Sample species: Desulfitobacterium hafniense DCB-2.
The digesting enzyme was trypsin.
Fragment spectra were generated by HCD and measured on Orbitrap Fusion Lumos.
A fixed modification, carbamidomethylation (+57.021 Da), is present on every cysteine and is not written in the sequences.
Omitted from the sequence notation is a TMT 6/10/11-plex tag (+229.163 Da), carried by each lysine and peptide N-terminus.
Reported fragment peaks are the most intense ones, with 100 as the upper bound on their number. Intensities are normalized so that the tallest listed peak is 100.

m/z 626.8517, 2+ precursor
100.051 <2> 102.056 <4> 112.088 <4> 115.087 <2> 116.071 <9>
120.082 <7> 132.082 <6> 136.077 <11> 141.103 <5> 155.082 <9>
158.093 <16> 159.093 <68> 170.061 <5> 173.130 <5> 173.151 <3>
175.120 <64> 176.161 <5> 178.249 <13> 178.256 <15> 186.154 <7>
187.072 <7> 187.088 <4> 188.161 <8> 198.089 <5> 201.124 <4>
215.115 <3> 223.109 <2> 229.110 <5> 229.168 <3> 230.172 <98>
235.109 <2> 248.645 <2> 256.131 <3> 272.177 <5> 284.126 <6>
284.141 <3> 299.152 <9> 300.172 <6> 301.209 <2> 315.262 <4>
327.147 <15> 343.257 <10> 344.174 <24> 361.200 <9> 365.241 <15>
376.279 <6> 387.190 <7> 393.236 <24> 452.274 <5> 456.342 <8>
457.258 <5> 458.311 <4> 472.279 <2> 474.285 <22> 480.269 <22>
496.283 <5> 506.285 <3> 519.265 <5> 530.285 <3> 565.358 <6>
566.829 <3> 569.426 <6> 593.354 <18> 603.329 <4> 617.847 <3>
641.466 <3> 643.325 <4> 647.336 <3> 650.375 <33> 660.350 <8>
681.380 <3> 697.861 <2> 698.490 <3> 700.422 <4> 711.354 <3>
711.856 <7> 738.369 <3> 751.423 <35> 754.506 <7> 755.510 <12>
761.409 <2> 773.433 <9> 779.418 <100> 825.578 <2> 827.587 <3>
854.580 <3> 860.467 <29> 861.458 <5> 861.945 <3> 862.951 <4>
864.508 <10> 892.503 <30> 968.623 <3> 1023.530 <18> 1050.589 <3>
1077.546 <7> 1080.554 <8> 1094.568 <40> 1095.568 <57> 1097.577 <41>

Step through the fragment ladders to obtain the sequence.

The 2+ precursor ion, m/z 626.8517, has neutral mass 1251.689 Da.

y ladder, starting at 19.018 for water plus a proton, read from the C-terminus:
y1 175.120: +156.102 = R
y2 361.200: +186.080 = W
y3 474.285: +113.085 = L/I
y4 603.329: +129.044 = E
y5 660.350: +57.021 = G
y6 773.433: +113.083 = L/I
y7 860.467: +87.034 = S
End of the y ladder to MH+: 392.23 = Y with the terminal +229.16

The b ions, taken from the N-terminus, build up from a proton (1.007):
b1 393.236: +392.229 = Y with the terminal +229.16
b2 480.269: +87.033 = S
b3 593.354: +113.085 = L/I
b4 650.375: +57.021 = G
b5 779.418: +129.043 = E
b6 892.503: +113.085 = L/I
Remainder from the last b ion to MH+ minus water: 342.18 = a gap, perhaps R + W

The spectrum is assigned to YSLGELWR, calculated mass 1251.681 Da. The mass differences alone cannot distinguish L from I.

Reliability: 0.99
Peak identities: 175.12 (y1 +R), 361.20 (y2 +W), 474.29 (y3 +L), 603.33 (y4 +E), 660.35 (y5 +G), 773.43 (y6 +L), 860.47 (y7 +S), 393.24 (b1 +Y), 480.27 (b2 +S), 593.35 (b3 +L), 650.38 (b4 +G), 779.42 (b5 +E), 892.50 (b6 +L), 158.09 (y1-NH3), 344.17 (y2-NH3), 457.26 (y3-NH3), 643.33 (y5-NH3), 761.41 (b5-H2O), 365.24 (a1), 452.27 (a2), 565.36 (a3), 751.42 (a5), 864.51 (a6), 617.85 (p-H2O++), 173.13 (internal-SL-CO), 187.07 (internal-GE), 201.12 (internal-SL), 272.18 (internal-LW-CO), 300.17 (internal-LW), 387.19 (internal-SLGE), 102.06 (Imm-E), 112.09 (Imm-R-NH3), 136.08 (Imm-Y), 159.09 (Imm-W), 230.17 (cleaved tag)